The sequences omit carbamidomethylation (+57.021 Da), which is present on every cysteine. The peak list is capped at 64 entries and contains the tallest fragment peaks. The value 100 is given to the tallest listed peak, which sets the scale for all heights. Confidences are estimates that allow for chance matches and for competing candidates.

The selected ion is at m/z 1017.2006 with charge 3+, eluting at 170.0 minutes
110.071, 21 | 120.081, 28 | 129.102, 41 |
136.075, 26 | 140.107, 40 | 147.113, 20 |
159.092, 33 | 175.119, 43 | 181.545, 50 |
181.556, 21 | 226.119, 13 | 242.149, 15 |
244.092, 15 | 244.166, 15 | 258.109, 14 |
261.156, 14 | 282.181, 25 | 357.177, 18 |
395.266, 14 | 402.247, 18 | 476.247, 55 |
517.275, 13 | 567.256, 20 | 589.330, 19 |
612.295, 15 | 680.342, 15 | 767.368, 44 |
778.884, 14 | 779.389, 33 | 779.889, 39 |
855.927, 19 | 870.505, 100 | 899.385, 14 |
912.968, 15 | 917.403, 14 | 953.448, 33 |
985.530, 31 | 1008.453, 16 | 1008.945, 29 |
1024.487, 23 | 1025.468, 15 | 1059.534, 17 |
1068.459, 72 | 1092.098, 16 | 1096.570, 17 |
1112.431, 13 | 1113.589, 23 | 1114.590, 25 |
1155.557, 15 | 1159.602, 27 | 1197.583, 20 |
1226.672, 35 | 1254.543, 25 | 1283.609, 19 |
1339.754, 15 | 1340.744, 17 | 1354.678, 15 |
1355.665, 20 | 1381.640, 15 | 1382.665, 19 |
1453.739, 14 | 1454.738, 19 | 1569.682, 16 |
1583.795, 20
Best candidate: IGDYVQQHGGVSLVEQLLQDPK(prop)LSQNK
Reliability: 40%
Alternatives: another sequence or form, 60%
Neutral mass: 3048.580 Da
Peak annotations:
| m/z | ion |
|---|---|
| 110.07 | imm. H |
| 129.10 | y1-H2O |
| 136.08 | imm. Y |
| 147.11 | y1 |
| 261.16 | y2 |
| 357.18 | internal VEQ |
| 395.27 | internal PK(prop)L |
| 476.25 | y4 |
| 589.33 | y5 |
| 612.30 | b12-H2O++ |
| 855.93 | b16++ |
| 870.51 | y7 |
| 985.53 | y8 |
| 1096.57 | y9-NH3 |
| 1113.59 | y9 |
| 1114.59 | y9 M+1 |
| 1226.67 | y10 |
| 1339.75 | y11 |
| 1354.68 | b13 |
| 1453.74 | b14 |
| 1454.74 | b14 M+1 |

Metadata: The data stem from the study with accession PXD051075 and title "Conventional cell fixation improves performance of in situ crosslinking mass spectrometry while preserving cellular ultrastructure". The study's record names Escherichia coli and Homo sapiens. The sample: strain: A549; material: cells; treatment: no fixation; dose: 1 mM labeling reagent; time: 30 min labeling; medium: Ham's F-12K with 10% FBS. The proteins underwent trypsin digestion. Spectra were recorded on Orbitrap Eclipse using HCD fragmentation.